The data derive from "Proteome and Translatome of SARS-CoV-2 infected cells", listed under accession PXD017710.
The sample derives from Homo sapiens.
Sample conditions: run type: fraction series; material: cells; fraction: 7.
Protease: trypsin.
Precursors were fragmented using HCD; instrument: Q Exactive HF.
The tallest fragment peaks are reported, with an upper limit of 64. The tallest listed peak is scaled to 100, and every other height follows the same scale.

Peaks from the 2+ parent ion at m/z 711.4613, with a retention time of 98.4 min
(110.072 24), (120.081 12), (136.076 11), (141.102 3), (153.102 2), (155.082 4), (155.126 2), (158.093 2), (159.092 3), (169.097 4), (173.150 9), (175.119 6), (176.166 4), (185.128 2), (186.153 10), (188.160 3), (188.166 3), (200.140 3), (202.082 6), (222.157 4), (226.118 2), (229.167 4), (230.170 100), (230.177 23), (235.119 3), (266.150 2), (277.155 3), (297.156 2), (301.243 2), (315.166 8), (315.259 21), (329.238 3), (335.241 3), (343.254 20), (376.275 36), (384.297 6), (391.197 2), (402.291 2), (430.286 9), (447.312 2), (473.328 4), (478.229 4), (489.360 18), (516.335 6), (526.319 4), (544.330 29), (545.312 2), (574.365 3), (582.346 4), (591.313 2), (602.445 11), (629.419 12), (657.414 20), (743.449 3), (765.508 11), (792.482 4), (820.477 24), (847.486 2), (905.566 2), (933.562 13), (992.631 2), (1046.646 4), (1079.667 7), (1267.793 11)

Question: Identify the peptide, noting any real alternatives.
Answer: [TMT6plex]-ISNIYLIK[TMT6plex]
Confidence: near certain, 99%
Other contenders: -

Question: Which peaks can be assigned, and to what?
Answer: 376.275: y(1), 489.360: y(2), 602.445: y(3), 765.508: y(4), 992.631: y(6), 1079.667: y(7), 343.254: b(1), 430.286: b(2), 544.330: b(3), 657.414: b(4), 820.477: b(5), 933.562: b(6), 1046.646: b(7), 526.319: b(3)-H2O, 315.259: a(1), 402.291: a(2), 516.335: a(3), 629.419: a(4), 792.482: a(5), 905.566: a(6), 202.082: internal SN, 277.155: internal IY, 297.156: internal SNI-H2O, 315.166: internal SNI, 391.197: internal NIY, 478.229: internal SNIY, 136.076: immonium Y, 230.170: whole tag

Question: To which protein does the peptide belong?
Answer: Procollagen-lysine,2-oxoglutarate 5-dioxygenase 1 (PLOD1, Q02809), residues 451 to 458.

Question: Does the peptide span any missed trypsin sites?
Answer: No missed cleavages.

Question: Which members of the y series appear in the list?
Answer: y1, y2, y3, y4, y6 and y7.

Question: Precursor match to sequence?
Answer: A theoretical m/z of 711.4602 puts the error at +1.5 ppm.